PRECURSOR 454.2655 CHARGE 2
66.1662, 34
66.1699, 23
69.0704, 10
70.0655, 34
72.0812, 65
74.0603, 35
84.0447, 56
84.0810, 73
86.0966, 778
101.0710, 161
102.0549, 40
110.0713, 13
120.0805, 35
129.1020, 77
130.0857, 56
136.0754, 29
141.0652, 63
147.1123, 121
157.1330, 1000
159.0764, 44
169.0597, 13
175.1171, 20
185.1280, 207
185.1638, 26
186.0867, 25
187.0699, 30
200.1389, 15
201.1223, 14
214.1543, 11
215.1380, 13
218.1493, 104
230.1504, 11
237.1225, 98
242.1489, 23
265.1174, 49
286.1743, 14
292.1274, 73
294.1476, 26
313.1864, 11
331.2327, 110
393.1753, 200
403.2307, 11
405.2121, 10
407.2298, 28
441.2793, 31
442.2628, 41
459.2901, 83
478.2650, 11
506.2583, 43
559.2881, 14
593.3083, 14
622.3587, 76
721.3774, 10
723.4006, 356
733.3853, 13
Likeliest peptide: AITYQIAK, very high, 99%
Formula: C42H70N10O12
Calculated mass: 906.5175 Da
Mass error: -1.1 ppm
Share of listed intensity explained: 87%
Bonds covered: 6 of 7
Organism: Mus musculus
Precursor neutral mass: 906.516 Da
Peak identities: 74.0603 imm T, 84.0447 imm Q-NH3, 84.0810 imm K-NH3, 86.0966 imm L/I, 101.0710 imm Q, 129.1020 y1-H2O, 130.0857 y1-NH3, 136.0754 imm Y, 147.1123 y1, 157.1330 a2, 185.1280 b2, 200.1389 y2-H2O, 201.1223 y2-NH3, 214.1543 internal QI-CO, 215.1380 internal IT, 218.1493 y2, 230.1504 y4++, 237.1225 internal TY-CO, 242.1489 internal QI, 265.1174 internal TY, 286.1743 b3, 292.1274 internal YQ, 313.1864 internal QIA, 331.2327 y3, 393.1753 internal TYQ, 405.2121 internal YQI, 441.2793 y4-H2O, 442.2628 y4-NH3, 459.2901 y4, 506.2583 internal ITYQ, 559.2881 b5-H2O, 622.3587 y5, 723.4006 y6

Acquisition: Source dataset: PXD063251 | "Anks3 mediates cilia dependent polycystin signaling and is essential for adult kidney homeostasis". Sampled organism(s): Mus musculus. Recorded for this sample: strain: Pkd1 flox/flox; Pax8rtTA; TetOCre; material: primary kidney cell culture; extract: anti-Anks3 immunoprecipitate, 75 kDa gel band. Proteolysis: trypsin. The data come from Q Exactive Plus.